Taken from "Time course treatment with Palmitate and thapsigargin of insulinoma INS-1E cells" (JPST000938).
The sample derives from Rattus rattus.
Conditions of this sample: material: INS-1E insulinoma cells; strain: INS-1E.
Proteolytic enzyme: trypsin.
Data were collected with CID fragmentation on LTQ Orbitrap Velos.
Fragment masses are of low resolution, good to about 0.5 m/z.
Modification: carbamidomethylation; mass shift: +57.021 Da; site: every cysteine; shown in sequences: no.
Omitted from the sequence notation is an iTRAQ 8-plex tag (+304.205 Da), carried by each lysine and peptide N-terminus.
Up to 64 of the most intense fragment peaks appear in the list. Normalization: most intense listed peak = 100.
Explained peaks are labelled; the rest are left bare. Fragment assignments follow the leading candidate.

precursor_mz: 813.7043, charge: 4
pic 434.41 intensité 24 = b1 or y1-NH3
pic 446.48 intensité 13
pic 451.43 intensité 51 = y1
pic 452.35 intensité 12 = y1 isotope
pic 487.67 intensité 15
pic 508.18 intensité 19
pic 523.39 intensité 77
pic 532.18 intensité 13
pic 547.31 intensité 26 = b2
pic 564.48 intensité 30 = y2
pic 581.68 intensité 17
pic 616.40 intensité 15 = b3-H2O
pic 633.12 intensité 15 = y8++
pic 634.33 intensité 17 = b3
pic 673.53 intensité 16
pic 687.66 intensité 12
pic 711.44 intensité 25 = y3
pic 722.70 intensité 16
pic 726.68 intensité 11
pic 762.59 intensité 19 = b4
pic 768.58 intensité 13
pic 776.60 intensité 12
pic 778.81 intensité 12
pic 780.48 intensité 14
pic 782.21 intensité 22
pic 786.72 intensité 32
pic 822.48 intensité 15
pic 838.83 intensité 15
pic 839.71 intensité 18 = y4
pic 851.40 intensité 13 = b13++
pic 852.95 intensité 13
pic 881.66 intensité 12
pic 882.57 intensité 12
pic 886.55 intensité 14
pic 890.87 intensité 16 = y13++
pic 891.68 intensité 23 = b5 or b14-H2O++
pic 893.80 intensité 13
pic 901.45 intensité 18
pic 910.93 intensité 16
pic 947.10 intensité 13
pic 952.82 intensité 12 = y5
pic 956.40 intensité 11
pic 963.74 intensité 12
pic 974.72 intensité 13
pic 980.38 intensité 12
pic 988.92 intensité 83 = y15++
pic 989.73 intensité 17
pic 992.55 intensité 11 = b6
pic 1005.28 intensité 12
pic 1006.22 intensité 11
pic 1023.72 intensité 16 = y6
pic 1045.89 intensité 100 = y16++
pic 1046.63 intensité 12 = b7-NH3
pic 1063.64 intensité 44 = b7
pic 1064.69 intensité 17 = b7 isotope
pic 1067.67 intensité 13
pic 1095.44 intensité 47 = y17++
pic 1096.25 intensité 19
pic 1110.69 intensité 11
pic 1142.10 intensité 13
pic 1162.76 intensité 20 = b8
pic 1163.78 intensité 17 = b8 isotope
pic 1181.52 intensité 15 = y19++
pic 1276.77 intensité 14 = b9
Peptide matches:
  EISQETAVNPVDIVSTLQALQM[+15.9949]LK (near certain)
Modified residues: oxidation on M22 | Calculated monoisotopic mass: 3250.7944 Da | Mass error: -1.9 ppm | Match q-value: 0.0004 | Order not fixed by the main ion series: E1-I2, P10-V11, D12-I13, V14-T16, L17-Q18